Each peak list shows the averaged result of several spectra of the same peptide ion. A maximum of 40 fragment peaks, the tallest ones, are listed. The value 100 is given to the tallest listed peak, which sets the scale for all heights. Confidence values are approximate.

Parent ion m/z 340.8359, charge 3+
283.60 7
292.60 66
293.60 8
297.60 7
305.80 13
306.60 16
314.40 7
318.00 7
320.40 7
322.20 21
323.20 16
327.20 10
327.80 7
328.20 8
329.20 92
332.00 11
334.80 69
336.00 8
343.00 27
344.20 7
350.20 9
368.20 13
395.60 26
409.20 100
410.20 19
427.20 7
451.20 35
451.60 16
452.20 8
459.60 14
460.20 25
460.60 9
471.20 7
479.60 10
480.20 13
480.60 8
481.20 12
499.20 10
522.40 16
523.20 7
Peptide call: TEHMLSFR
Match confidence: secure
Not ruled out: none
Matched intensity: 39% | Residues the ladder does not order: E2-H3, F7-R8
Peak identities: 322.20 [y(2)], 409.20 [y(3)], 522.40 [y(4)], 327.20 [y(5)++], 460.20 [y(7)++], 368.20 [b(3)], 499.20 [b(4)], 306.60 [b(5)++], 350.20 [b(6)++ or b(3)-H2O], 334.80 [precursor-H2O+++], 410.20 [y(3) M+1]

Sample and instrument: The sample is from Danio rerio. The experiment used CID for fragmentation. MS2 resolution: low (0.5 m/z tolerance).